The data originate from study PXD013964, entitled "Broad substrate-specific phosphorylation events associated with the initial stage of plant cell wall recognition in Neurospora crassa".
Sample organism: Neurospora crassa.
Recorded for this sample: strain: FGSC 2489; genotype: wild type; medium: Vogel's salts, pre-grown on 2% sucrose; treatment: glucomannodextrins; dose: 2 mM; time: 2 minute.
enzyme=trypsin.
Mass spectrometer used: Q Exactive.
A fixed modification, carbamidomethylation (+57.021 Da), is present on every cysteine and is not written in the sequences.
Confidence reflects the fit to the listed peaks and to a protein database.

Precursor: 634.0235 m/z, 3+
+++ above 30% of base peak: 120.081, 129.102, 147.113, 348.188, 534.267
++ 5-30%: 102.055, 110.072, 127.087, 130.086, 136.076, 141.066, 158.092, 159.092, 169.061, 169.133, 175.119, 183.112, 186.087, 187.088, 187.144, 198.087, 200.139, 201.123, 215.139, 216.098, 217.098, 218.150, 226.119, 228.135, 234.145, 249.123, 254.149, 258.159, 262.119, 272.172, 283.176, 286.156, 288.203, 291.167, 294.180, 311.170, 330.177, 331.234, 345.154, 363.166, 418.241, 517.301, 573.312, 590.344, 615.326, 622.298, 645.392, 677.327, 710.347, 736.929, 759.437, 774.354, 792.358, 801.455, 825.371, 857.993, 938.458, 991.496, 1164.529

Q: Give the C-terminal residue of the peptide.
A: Lysine (K)

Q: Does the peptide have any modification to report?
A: Modifications to report: none.

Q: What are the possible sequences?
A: ANLEVRPTFINKGEIAK
Match confidence: 99%

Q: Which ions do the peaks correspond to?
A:
102.055 immonium E
120.081 immonium F
129.102 y1-H2O
130.086 y1-NH3
147.113 y1
158.092 a2
169.061 b2-NH3
186.087 b2
187.088 b2 isotope
200.139 y2-H2O
201.123 y2-NH3
218.150 y2
331.234 y3
517.301 y5
645.392 y6
736.929 y13^2+
759.437 y7
801.455 y14^2+
857.993 y15^2+